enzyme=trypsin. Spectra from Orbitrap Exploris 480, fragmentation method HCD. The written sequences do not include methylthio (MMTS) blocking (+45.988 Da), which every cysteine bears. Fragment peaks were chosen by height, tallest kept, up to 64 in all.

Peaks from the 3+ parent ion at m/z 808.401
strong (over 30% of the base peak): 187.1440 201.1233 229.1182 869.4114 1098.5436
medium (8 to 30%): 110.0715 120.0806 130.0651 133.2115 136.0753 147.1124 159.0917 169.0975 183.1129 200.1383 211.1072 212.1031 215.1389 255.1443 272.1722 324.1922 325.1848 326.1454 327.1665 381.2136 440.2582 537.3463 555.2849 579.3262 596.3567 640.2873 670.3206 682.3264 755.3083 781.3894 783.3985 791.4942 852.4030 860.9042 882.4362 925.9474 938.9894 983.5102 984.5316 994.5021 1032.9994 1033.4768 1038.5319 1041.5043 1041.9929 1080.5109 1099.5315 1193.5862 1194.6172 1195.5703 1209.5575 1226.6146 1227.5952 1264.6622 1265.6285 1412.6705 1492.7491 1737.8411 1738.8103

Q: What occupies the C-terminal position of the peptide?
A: K = lysine.

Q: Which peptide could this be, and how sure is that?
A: EVLGSSLPNNWQDISLDDGHVK, 99%

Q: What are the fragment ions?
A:
ion	m/z
Imm-H	110.0715
y1	147.1124
Imm-W	159.0917
a2	201.1233
b2-H2O	211.1072
internal PN	212.1031
b2	229.1182
b3-H2O	324.1922
internal LPN	325.1848
internal PNN	326.1454
b4-H2O	381.2136
y4	440.2582
y5	555.2849
internal PNNWQ	640.2873
y6	670.3206
internal PNNWQD	755.3083
y7	783.3985
y15-NH3++	860.9042
y15++	869.4114
y16++	925.9474
y9	983.5102
b10-NH3	994.5021
y19-NH3++	1032.9994
y19++	1041.5043
y10-H2O	1080.5109
y10	1098.5436
y11-NH3	1209.5575
y11	1226.6146
y12	1412.6705
y15	1737.8411

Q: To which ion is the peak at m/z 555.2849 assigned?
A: The signal at m/z 555.2849 corresponds to y5, namely the last 5 residues (DGHVK), charge 1+.

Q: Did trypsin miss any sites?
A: There are none.